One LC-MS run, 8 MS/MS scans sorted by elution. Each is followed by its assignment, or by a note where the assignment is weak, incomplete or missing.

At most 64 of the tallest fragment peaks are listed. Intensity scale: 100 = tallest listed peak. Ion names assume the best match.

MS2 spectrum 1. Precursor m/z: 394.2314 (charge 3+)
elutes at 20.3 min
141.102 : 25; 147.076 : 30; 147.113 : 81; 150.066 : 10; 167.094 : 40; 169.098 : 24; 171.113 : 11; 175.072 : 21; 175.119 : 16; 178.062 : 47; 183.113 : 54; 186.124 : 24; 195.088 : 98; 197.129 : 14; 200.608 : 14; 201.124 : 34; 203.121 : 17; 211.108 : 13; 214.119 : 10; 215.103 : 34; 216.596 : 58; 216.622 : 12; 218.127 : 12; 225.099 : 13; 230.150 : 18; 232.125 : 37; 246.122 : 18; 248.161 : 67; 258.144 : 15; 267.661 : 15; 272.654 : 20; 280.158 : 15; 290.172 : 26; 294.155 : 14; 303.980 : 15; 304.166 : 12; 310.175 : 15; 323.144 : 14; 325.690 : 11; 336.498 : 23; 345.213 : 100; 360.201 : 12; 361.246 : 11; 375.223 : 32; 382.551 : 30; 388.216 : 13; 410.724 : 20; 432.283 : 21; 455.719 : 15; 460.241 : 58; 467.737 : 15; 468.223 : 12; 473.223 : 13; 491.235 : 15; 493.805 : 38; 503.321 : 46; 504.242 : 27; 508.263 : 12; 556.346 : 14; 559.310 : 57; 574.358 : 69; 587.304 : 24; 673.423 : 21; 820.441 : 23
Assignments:
147.11 y1 +K
248.16 y2 +T
361.25 y3 +L
432.28 y4 +A
503.32 y5 +A
574.36 y6 +A
673.42 y7 +V
493.81 y10²⁺ +GAK(cam)
375.22 y11³⁺ +H
195.09 b2 +GH
323.14 b4 +GA
508.26 b5 +K(cam)
304.17 b6²⁺ +V
820.44 b9 +AAA
410.72 b9²⁺
230.15 y2-H2O
556.35 y6-H2O
491.24 b5-NH3
246.12 b5-NH3²⁺
167.09 a2
214.12 AAA internal
Interpretation: GHGAK(cam)VAAALTK 0.90
Mass error: -0.0 ppm
Measured neutral mass: 1179.672 Da

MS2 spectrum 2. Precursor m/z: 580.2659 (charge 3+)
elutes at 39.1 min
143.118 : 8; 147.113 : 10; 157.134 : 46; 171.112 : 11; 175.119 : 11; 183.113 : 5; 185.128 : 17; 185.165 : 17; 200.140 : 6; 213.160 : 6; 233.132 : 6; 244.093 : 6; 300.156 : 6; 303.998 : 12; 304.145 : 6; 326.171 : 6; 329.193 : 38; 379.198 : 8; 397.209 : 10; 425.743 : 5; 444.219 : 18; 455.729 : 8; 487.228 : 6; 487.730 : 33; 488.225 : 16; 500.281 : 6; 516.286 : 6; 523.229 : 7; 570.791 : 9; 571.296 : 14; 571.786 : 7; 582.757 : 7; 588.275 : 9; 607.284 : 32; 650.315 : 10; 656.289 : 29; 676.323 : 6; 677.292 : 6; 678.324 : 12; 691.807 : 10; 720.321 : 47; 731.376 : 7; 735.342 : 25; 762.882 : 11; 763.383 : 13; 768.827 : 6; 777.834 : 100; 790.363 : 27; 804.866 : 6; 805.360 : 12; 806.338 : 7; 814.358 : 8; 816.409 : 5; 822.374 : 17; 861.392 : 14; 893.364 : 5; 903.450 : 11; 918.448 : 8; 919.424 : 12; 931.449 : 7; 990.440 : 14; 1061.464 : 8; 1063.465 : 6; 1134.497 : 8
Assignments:
175.12 y1 +R
1063.47 y8
582.76 y9²⁺ +T
656.29 y10²⁺ +F
691.81 y11²⁺ +A
720.32 y12²⁺ +G
777.83 y13²⁺ +D
185.13 b2 +AL
300.16 b3 +D
676.32 b7
805.36 b8 +E
523.23 y8-H2O²⁺
768.83 y13-H2O²⁺
157.13 a2
244.09 DGA internal
Interpretation: ALDGAFTEEN(deam)RAQC(cam)R 0.70; or ALDGAFTEENRAQ(deam)C(cam)R 0.25
Protein: Talin 1 (TLN1, A0AAA9RW41)
Residues: 1562-1576
Measured neutral mass: 1737.776 Da

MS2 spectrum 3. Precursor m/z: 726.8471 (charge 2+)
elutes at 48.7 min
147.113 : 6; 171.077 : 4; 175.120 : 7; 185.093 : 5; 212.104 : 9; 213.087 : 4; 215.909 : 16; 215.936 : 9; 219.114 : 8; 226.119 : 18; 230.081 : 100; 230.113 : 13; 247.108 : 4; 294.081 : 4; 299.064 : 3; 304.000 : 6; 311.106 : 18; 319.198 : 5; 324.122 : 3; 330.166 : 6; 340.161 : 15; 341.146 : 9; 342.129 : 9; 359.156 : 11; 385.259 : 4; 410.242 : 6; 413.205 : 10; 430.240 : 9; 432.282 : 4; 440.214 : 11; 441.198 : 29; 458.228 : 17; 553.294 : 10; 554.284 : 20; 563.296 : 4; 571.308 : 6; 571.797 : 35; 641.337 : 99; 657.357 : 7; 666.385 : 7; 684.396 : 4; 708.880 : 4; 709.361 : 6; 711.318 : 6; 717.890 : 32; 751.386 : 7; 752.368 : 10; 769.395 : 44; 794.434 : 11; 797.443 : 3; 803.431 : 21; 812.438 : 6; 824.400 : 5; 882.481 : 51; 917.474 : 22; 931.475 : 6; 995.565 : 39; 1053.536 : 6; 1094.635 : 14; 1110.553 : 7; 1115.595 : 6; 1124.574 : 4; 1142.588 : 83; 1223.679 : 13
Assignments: nothing assigned
Interpretation: unknown
Measured neutral mass: 1451.680 Da

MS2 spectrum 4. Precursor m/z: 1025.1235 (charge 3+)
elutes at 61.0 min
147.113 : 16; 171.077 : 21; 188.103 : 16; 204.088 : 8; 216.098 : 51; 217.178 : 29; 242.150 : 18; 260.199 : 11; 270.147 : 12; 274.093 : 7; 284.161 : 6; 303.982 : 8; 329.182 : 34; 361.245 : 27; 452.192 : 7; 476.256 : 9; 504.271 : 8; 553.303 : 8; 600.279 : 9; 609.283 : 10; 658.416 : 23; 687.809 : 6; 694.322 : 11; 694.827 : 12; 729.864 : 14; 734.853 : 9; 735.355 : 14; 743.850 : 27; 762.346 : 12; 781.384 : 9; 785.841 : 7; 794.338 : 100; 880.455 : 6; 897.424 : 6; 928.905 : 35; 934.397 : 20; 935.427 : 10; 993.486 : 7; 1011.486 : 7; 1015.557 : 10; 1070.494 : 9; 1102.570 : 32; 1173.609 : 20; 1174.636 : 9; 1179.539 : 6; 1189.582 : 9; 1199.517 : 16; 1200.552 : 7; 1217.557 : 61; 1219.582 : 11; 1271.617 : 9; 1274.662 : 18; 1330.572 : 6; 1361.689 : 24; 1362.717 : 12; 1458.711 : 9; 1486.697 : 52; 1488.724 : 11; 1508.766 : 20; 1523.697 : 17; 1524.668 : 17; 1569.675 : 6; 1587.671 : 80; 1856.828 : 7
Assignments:
147.11 y1 +K
260.20 y2 +I
504.27 y4 +DE
781.38 y6 +NY
880.46 y7 +V
1199.52 y10 +GDM(ox)
1330.57 y11 +M
1587.67 y14 +P(ox)GS
794.34 y14²⁺
1856.83 y17 +P(ox)GV
928.91 y17²⁺
1070.49 y20²⁺ +P(ox)GL
452.19 b5
934.40 b11
1217.56 b14 +P(ox)GL
609.28 b14²⁺
694.32 b16²⁺ +P(ox)G
1486.70 b17 +V
743.85 b17²⁺
1569.68 y14-H2O
600.28 b14-H2O²⁺
734.85 b17-H2O²⁺
1458.71 a17
171.08 P(ox)G internal
216.10 AGS internal
270.15 P(ox)GV internal
284.16 P(ox)GL internal
553.30 P(ox)GLP(ox)GV internal
694.83 b16²⁺ M+1
735.36 b17-H2O²⁺ M+1
Interpretation: GHP(ox)GSP(ox)GPAGSP(ox)GLP(ox)GVP(ox)GSMGDM(ox)VNYDEIK 0.20; or GHP(ox)GSP(ox)GPAGSP(ox)GLP(ox)GVP(ox)GSM(ox)GDMVNYDEIK 0.15
Measured neutral mass: 3072.349 Da

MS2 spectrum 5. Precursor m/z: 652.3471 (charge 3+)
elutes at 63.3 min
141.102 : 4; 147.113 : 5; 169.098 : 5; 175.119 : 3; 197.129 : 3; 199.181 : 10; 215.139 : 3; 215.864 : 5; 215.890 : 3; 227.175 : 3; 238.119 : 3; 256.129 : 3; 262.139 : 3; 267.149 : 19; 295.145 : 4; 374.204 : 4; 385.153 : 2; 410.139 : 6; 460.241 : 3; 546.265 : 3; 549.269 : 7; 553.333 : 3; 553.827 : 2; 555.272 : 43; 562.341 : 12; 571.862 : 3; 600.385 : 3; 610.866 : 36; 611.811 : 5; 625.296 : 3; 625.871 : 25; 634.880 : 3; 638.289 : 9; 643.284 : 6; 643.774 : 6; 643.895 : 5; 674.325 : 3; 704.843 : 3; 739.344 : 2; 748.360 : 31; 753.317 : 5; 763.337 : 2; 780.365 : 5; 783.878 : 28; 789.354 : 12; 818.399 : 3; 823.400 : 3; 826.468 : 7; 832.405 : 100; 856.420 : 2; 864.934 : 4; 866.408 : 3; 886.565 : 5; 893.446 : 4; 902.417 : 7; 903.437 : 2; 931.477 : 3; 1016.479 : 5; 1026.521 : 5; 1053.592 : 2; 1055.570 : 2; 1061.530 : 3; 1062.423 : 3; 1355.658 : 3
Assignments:
147.11 y1 +K
262.14 y2 +D
546.27 y4 +FH
674.33 y5 +Q
789.35 y6 +D
1016.48 y8 +NL
1355.66 y11 +PEL
864.93 y14²⁺ +SK(cam)T
227.18 b2 +LL
826.47 b7
1053.59 b9 +LN
856.42 y14-NH3²⁺
199.18 a2
Interpretation: LLSK(cam)TPELNLDQFHDK 0.40
Measured neutral mass: 1954.019 Da

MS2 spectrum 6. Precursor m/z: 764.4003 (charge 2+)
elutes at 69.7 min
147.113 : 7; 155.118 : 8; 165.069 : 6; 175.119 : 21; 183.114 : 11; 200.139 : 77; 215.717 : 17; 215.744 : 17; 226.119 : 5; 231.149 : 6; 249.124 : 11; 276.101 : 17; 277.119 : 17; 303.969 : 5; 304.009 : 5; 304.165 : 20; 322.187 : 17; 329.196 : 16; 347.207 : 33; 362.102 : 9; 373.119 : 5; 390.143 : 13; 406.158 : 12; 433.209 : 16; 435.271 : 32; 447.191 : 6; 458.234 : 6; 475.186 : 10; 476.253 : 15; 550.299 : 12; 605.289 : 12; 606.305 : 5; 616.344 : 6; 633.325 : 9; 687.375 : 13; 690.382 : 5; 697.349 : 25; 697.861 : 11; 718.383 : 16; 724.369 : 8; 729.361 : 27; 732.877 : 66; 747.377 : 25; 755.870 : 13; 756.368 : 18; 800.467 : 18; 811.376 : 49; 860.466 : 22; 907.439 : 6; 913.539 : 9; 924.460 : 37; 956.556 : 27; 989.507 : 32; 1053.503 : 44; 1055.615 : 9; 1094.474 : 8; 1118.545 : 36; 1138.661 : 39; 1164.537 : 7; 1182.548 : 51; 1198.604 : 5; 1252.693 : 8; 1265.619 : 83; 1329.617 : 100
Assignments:
175.12 y1 +R
304.17 y2 +E
616.34 y5 +ALQ
687.38 y6 +A
800.47 y7 +L
913.54 y8 +I
1138.66 y10 +PQ
1252.69 y11 +N
276.10 b2 +M(ox)Q
390.14 b3 +N
373.12 b3-NH3
Interpretation: M(ox)QNPQILAALQER 0.90
Mass error: -1.0 ppm
Measured neutral mass: 1526.786 Da
Termini: one end was not made by the enzyme

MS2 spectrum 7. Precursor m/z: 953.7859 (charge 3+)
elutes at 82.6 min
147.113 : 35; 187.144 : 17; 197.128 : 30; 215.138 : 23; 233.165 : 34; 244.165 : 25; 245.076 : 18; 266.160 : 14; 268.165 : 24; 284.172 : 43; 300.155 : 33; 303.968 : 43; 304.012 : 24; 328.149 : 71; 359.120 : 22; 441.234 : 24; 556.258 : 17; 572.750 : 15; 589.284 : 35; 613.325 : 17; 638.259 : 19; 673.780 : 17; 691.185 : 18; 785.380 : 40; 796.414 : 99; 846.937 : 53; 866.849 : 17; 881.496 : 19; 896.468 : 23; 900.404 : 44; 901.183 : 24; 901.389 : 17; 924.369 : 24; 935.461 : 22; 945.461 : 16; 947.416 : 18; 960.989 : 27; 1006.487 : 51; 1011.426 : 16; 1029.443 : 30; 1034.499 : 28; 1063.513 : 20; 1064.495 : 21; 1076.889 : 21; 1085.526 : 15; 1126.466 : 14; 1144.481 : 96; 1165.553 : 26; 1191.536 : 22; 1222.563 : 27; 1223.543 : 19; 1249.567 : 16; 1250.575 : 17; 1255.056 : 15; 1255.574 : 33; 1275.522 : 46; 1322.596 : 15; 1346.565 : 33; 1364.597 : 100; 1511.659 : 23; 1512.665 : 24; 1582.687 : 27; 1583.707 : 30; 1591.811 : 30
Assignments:
147.11 y1 +K
881.50 y7
1591.81 y14
796.41 y14²⁺
846.94 y15²⁺ +T
896.47 y16²⁺ +V
960.99 y17²⁺ +E
1034.50 y18²⁺ +M(ox)
1222.56 y21²⁺ +DC(cam)T
1322.60 y23²⁺ +AE
215.14 b2 +IT
197.13 b2-H2O
268.17 b3-H2O
1346.57 b12-H2O
187.14 a2
Interpretation: ITAEDC(cam)TM(ox)EVTPGAEIQDGRFNLFK as its M+1 isotope 0.90
Protein: Pre-mRNA 3'-end-processing factor FIP1 (FIP1L1, A0AAA9SU47)
Residues: 212-236
Measured neutral mass: 2858.336 Da (M+1 peak)

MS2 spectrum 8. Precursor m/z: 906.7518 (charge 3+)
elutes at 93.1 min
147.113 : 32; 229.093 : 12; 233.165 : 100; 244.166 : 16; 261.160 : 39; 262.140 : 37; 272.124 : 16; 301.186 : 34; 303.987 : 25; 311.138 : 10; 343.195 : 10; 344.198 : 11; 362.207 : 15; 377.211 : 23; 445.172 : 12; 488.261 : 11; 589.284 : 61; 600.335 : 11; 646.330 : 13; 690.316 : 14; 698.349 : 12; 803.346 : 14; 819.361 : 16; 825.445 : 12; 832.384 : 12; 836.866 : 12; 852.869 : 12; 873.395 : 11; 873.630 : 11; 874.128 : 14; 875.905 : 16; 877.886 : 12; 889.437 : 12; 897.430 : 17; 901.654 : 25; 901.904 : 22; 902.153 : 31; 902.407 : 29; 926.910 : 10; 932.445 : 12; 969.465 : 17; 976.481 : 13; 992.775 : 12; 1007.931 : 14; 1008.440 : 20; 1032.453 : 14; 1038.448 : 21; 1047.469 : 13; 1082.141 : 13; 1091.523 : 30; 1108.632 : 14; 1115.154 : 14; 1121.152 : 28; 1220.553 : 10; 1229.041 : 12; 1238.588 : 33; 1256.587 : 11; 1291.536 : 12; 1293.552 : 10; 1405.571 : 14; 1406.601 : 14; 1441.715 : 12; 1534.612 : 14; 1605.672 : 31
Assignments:
147.11 y1 +K
488.26 y4 +HFG
690.32 y6 +SD
819.36 y7 +E
932.45 y8 +L
1047.47 y9 +D
1291.54 y11 +DE
1405.57 y12 +N
1534.61 y13 +E
1605.67 y14 +A
803.35 y14²⁺
852.87 y15²⁺ +V
1007.93 y17²⁺ +YF
1229.04 y21²⁺
261.16 b2 +FI
233.17 a2
1008.44 y17²⁺ M+1
Interpretation: FINNTLYFVAENDEDLESDHFGK as its M+1 isotope 0.99
Measured neutral mass: 2717.234 Da (M+1 peak)

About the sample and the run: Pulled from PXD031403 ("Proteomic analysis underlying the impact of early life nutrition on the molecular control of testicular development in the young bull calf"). Species: Bos taurus. Testis tissue homogenized, digested with PreOmics iST kit; label-free DDA on Q Exactive HF-X with M-Class UPLC, C18 column, 85 min gradient. Experimental condition: material: testes parenchyma. The digest was prepared with trypsin. How were the ions fragmented? By HCD.